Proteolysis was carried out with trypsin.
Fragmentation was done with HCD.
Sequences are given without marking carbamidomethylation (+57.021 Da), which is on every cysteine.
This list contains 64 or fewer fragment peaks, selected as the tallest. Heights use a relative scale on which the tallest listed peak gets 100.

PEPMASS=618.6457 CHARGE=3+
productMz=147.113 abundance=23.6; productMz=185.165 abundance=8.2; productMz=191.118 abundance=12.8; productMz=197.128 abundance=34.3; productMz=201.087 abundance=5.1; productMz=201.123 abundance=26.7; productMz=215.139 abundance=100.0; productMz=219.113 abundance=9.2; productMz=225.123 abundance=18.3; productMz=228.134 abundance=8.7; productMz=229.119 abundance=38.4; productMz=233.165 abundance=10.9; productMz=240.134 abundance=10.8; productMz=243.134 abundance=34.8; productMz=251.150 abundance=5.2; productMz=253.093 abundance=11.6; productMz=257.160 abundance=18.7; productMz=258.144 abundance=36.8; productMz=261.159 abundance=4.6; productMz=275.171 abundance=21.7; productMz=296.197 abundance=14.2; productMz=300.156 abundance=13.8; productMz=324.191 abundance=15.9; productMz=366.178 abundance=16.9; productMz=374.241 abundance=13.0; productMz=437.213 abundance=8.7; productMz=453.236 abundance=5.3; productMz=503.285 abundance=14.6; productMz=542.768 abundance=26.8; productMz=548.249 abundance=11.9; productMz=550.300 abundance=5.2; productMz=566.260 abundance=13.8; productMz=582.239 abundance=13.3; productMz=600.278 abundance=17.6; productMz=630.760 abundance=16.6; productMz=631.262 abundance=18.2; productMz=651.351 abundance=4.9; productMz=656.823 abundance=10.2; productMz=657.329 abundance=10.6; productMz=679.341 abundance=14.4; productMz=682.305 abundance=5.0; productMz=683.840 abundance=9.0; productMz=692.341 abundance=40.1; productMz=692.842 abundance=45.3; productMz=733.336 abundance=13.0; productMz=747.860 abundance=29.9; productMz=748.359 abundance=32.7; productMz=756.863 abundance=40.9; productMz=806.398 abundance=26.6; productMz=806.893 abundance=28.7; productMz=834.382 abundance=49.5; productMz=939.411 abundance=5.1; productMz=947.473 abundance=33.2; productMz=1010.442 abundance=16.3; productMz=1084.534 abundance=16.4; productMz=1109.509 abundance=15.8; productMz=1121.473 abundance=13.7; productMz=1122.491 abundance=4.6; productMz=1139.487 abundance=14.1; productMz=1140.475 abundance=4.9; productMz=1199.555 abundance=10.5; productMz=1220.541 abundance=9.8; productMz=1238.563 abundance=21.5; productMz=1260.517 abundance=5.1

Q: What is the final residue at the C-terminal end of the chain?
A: Lysine, symbol K.

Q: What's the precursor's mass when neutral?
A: It comes to 1852.915 Da, via (m/z − 1.00728) × 3.

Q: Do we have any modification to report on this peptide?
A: No reportable modification.

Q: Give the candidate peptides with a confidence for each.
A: ELVEALDHLTDDEVQK
Match confidence: confident, 99%
Other candidates: none

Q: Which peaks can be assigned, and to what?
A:
y1 147.113
internal-EA 201.087
internal-VE-CO 201.123
a2 215.139
b2-H2O 225.123
internal-VQ 228.134
internal-VE 229.119
b2 243.134
internal-HL 251.150
internal-DH 253.093
y2-H2O 257.160
y2-NH3 258.144
y2 275.171
internal-VEA 300.156
b3-H2O 324.191
internal-LDH 366.178
y3 374.241
internal-ALDH 437.213
b4-H2O 453.236
y4 503.285
y9^2 542.768
y10^2 600.278
y11^2 656.823
y11^2 13C 657.329
y12^2 692.341
y12^2 13C 692.842
y6 733.336
y13-H2O^2 747.860
y13-NH3^2 748.359
y13^2 756.863
y14^2 806.398
y14^2 13C 806.893
y7 834.382
y8 947.473
y9 1084.534
y10 1199.555